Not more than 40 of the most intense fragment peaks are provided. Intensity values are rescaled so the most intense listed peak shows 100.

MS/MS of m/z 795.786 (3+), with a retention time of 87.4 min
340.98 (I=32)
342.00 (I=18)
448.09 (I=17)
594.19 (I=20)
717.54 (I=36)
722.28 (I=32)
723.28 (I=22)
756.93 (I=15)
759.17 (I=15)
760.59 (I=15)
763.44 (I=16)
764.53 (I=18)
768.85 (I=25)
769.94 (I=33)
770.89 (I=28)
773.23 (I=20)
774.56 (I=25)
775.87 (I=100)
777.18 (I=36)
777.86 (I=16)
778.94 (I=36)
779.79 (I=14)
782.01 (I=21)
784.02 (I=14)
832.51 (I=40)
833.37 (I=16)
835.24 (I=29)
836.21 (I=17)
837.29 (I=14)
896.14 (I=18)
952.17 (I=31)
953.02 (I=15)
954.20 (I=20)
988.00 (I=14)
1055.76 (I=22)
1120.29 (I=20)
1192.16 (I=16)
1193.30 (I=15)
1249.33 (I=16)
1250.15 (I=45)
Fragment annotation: y8++ (448.09) | b13++ (717.54) | b7 (722.28) | y14++ (775.87) | y15++ (832.51) | b8 (835.24) | b8 isotope (836.21) | y9 (952.17) | y9 isotope (953.02) | b20++ (1055.76) | b21++ (1120.29)
ID: LGLEPLVIELDQLGPQGPQLQK (60%)
Precursor neutral mass: 2384.336 Da

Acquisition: Protein cleavage by trypsin. Spectra were acquired by CID fragmentation. Fragment tolerance: 0.5 m/z.